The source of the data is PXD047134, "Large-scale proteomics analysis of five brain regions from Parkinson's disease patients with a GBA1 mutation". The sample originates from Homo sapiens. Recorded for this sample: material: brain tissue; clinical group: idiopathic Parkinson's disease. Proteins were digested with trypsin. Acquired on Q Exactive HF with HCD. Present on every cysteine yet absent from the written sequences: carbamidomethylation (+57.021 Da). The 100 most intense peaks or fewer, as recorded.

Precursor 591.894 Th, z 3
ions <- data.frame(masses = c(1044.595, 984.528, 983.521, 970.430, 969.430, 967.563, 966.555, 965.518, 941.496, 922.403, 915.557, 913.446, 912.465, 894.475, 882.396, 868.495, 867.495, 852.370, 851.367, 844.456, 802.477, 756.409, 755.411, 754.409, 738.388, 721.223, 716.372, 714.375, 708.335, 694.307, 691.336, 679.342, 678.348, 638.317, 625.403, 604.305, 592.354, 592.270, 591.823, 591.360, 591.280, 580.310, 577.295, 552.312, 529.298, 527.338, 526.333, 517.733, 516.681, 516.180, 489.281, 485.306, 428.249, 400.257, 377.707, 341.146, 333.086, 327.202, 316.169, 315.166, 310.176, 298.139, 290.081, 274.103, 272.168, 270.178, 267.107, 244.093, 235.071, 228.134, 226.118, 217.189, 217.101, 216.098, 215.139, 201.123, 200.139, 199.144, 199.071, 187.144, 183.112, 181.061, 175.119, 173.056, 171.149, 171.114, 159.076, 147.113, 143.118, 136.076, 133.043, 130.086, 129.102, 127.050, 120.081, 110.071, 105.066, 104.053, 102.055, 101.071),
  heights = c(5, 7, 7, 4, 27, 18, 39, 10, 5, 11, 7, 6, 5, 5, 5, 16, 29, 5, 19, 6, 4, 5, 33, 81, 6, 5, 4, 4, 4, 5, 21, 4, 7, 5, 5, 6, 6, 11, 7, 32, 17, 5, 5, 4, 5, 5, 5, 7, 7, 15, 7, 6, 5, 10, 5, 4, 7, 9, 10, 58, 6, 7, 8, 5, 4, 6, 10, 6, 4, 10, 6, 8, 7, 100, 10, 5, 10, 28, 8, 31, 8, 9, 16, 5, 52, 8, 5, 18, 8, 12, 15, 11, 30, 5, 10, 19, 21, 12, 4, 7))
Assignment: GDCVECMACSDNTVR
Estimated confidence: 0.90
Modified residues: only the fixed ones; Molecular formula: C65H108N22O28S4; Calculated monoisotopic mass: 1772.6586 Da; Share of listed intensity explained: 11%; From protein: Mannose-6-phosphate isomerase (MPI, P34949); Location: 281-295; Precursor neutral mass: 1772.660 Da; Residues the ladder does not order: G1-D2, V4-C6, N12-V14
Peak annotations: y6 = 691.336, y7 = 851.367, y1 = 175.119, imm C(cam) = 133.043, imm M = 104.053, y8 = 922.403, b3 = 333.086, y4 = 489.281, y5 = 604.305, b2 = 173.056, y7 M+1 = 852.370, b6 = 721.223, imm E = 102.055